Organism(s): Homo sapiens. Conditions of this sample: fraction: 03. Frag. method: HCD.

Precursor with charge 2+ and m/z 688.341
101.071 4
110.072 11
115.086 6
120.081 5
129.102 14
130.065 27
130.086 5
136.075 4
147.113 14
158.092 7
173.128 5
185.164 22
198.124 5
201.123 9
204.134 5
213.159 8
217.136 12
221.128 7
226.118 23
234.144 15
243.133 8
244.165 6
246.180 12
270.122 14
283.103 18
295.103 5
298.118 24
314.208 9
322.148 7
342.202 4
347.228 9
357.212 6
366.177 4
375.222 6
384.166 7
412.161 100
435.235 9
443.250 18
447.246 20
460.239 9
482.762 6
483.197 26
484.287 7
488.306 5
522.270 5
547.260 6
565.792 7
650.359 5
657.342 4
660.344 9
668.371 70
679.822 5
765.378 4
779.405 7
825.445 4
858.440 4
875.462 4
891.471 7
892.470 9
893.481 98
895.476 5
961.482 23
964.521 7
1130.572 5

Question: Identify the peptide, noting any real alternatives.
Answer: [Gln->pyro-Glu]-QWNAPQPSHISK (prob. 0.99)

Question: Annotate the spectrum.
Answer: 412.161 (b3) | 893.481 (y8) | 668.371 (y6) | 483.197 (b4) | 298.118 (b2) | 226.118 (internal-PQ) | 447.246 (y8 2+) | 234.144 (y2) | 270.122 (a2) | 147.113 (y1) | 129.102 (y1-H2O) | 110.072 (imm(H)) | 435.235 (internal-PSHI) | 347.228 (y3) | 201.123 (internal-IS) | 660.344 (internal-PQPSHI) | 322.148 (internal-PSH) | 964.521 (y9) | 779.405 (y7-NH3) | 484.287 (y4) | 384.166 (a3) | 547.260 (internal-PQPSH) | 482.762 (y9 2+) | 130.086 (y1-NH3) | 650.359 (y6-H2O) | 173.128 (internal-IS-CO) | 198.124 (internal-PQ-CO) | 679.822 (parent-NH3 2+) | 101.071 (imm(Q))

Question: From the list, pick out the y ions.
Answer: y1, y2, y3, y4, y6, y8 and y9.